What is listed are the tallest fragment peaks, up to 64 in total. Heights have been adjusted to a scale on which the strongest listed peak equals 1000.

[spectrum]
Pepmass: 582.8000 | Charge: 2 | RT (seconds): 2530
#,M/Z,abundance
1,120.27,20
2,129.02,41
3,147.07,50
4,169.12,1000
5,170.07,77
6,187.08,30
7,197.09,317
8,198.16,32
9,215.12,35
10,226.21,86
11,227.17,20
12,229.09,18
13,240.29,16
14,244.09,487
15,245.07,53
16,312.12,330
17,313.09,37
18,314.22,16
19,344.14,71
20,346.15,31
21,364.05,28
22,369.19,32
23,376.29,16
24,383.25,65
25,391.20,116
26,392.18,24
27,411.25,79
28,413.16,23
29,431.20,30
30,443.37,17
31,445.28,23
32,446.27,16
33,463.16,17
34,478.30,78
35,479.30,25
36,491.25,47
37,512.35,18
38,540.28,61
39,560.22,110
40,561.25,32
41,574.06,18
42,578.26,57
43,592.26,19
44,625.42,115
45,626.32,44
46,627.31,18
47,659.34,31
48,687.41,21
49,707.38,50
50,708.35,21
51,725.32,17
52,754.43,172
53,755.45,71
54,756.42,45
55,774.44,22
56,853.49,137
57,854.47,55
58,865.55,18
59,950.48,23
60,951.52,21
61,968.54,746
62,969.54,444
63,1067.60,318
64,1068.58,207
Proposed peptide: PVDVEFSFPK
Confidence in the match: 99%
Modified residues: none | Molecular formula: C56H81N11O16 | Theoretical neutral mass: 1163.5863 Da | Backbone bonds with an ion: 9 of 9 | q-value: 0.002 | Organism: Mus musculus | Observed mass: 1163.585 Da
Labelled peaks: 147.07: y1+; 169.12: a2+; 197.09: b2+; 226.21: y2-H2O+; 244.09: y2+; 312.12: b3+; 383.25: a4+; 391.20: y3+; 392.18: y3+ iso1; 411.25: b4+; 478.30: y4+; 479.30: y4+ iso1; 540.28: b5+; 625.42: y5+; 626.32: y5+ iso1; 659.34: a6+; 687.41: b6+; 754.43: y6+; 755.45: y6+ iso1; 774.44: b7+; 853.49: y7+; 854.47: y7+ iso1; 950.48: y8-H2O+; 968.54: y8+; 969.54: y8+ iso1; 1067.60: y9+; 1068.58: y9+ iso1

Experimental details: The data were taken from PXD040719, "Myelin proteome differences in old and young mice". In terms of species, the sample is from Mus musculus. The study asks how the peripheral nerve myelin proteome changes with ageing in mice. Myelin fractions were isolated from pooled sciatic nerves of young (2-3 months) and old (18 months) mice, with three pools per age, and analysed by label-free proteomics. Sample conditions: strain: C57BL/6J; material: sciatic nerve myelin fraction (pooled nerves); extract: myelin isolated by sucrose gradient ultracentrifugation. The protease used was trypsin. Fragmentation by HCD; spectra measured on Orbitrap Fusion Lumos. Fragment m/z values are accurate only to about 0.5.